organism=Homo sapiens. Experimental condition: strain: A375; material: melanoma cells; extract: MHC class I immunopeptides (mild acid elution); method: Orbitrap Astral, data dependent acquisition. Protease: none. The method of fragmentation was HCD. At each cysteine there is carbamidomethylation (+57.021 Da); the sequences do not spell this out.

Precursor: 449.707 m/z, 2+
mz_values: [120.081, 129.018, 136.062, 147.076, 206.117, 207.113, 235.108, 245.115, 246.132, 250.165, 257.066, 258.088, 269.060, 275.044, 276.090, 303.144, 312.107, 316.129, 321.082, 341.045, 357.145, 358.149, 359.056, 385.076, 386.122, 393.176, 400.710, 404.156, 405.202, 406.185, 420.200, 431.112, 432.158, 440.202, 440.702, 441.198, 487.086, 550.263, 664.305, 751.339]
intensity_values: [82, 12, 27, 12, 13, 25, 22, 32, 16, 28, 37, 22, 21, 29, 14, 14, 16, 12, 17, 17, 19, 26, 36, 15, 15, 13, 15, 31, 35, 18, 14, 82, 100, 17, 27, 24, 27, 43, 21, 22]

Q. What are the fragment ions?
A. {"120.081": "Imm-F", "550.263": "y5", "245.115": "y2", "440.702": "prec-H2O 2+", "207.113": "a2", "441.198": "prec-NH3 2+", "235.108": "b2", "664.305": "y6", "420.200": "int(NPAH)"}

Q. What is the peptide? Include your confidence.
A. FSNPAHPE
Posterior probability: 99%

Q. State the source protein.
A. Sialidase-1 (NEU1, Q99519), residues 332 to 339.